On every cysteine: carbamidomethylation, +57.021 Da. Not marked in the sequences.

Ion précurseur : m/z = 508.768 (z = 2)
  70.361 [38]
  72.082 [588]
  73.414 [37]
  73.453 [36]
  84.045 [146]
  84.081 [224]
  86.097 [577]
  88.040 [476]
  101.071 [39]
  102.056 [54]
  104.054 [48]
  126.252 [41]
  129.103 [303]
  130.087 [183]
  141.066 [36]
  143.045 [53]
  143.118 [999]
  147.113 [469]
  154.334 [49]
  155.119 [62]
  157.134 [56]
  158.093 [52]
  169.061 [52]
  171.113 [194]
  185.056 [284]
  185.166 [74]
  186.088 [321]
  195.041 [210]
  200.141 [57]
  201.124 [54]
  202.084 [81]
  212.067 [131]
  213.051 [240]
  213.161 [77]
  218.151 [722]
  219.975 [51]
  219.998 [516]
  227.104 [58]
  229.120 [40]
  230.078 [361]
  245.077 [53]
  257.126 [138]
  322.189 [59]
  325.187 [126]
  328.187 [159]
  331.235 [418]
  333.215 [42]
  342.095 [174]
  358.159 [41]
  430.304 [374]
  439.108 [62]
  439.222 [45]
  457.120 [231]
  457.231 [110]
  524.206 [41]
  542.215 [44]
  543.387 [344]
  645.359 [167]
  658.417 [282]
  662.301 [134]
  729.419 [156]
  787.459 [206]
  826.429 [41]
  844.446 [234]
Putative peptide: DNEDIVIAK [0.99]
Modifications: none
Formula: C43H73N11O17
Calculated monoisotopic mass: 1015.5186 Da
Intensity explained: 62%
Backbone bonds with an ion: 7 of 8
Protein: Protein disulfide-isomerase (Pdi, P54399)
Protein's organism: Drosophila melanogaster
Precursor neutral mass: 1015.521 Da
Peak annotations:
218.151 y2
72.082 imm V
86.097 imm L/I
88.040 a1
147.113 y1
331.235 y3
430.304 y4
230.078 b2
543.387 y5
129.103 y1-H2O
658.417 y6
213.051 b2-NH3
457.120 b4-NH3
84.081 imm K-NH3
787.459 y7
130.087 y1-NH3
342.095 b3-NH3
328.187 int DIV
84.045 imm E-H2O
212.067 b2-H2O
457.231 int EDIV
202.084 a2
213.161 int IV
185.166 int IV-CO
200.141 y2-H2O
102.056 imm E
201.124 y2-NH3
245.077 int ED
358.159 int EDI
229.120 int DI

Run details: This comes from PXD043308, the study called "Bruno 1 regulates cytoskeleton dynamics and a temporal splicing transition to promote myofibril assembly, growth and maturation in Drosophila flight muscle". Sample: Drosophila melanogaster. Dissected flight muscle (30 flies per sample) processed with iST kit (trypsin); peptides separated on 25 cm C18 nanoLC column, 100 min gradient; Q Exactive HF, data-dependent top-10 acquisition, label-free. Recorded for this sample: material: flight muscle. Proteins were proteolysed with trypsin. For these measurements the instrument was Q Exactive HF and fragmentation was done by HCD.